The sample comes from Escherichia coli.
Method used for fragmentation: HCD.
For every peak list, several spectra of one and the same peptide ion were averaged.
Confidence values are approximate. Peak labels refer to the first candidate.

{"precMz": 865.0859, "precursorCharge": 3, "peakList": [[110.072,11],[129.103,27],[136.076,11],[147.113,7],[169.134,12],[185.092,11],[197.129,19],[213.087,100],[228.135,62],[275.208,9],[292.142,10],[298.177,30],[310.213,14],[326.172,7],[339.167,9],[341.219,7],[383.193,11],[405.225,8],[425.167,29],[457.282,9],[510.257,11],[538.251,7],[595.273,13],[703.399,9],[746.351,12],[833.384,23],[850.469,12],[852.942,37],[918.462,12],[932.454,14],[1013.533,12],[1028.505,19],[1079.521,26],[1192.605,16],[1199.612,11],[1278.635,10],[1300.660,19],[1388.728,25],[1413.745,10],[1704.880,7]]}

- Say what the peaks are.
  147.113: y1; 275.208: y2; 703.399: y6; 850.469: y7; 1013.533: y8; 1199.612: y9; 1300.660: y10; 1413.745: y11; 1704.880: y14; 852.942: y14++; 918.462: y15++; 1028.505: y17++; 213.087: b2; 425.167: b4; 538.251: b5; 595.273: b6; 129.103: y1-H2O; 185.092: a2; 510.257: a5; 292.142: internal PGH; 326.172: internal PDI; 383.193: internal PDIG; 405.225: internal PGHL; 110.072: Imm-H; 136.076: Imm-Y

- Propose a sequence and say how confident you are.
  Q(pyro)TPDIGYMPGHLTWYFGEELKK (very high)